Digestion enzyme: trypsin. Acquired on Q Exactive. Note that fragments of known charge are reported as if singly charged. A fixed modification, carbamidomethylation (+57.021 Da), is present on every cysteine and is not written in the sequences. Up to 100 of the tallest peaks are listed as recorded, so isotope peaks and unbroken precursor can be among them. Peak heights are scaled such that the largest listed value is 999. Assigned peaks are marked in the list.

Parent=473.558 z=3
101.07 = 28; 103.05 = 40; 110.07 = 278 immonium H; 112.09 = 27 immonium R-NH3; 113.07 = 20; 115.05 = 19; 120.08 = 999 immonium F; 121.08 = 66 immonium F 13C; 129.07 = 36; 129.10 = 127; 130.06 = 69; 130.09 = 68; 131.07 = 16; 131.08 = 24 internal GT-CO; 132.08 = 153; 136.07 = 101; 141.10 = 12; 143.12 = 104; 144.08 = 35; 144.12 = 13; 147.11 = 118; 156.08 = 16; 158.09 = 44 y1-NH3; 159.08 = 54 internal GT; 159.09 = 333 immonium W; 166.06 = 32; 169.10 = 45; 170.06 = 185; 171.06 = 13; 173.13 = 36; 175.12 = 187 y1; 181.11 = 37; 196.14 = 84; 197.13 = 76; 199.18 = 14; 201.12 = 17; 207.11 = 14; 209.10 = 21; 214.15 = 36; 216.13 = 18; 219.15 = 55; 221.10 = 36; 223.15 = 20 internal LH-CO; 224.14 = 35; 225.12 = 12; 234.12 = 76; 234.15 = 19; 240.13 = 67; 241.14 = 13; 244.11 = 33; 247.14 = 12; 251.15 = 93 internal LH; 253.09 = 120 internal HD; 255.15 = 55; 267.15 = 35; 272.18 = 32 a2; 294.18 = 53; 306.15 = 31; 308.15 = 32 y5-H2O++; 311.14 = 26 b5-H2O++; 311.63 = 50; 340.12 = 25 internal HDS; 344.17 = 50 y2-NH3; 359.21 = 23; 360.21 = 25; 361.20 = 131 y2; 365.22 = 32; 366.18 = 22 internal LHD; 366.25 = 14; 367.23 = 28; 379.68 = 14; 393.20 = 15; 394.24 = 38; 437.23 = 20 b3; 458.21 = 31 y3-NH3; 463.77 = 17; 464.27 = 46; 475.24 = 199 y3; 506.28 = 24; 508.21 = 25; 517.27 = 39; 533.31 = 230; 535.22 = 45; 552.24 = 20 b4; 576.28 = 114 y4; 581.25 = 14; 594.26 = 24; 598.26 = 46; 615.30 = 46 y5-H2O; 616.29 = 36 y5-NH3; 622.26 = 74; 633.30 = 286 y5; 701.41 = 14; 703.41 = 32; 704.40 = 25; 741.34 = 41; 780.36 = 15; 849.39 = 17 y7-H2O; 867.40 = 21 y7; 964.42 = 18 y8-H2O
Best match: WLHDSFGTNWR
Reliability: 99%
PTMs: none
Elemental formula: C66H87N19O17
Explained intensity: 52%
Bond coverage: 7 of 10
Measured neutral mass: 1417.652 Da
Residues the ladder does not order: W1-H3, S5-F6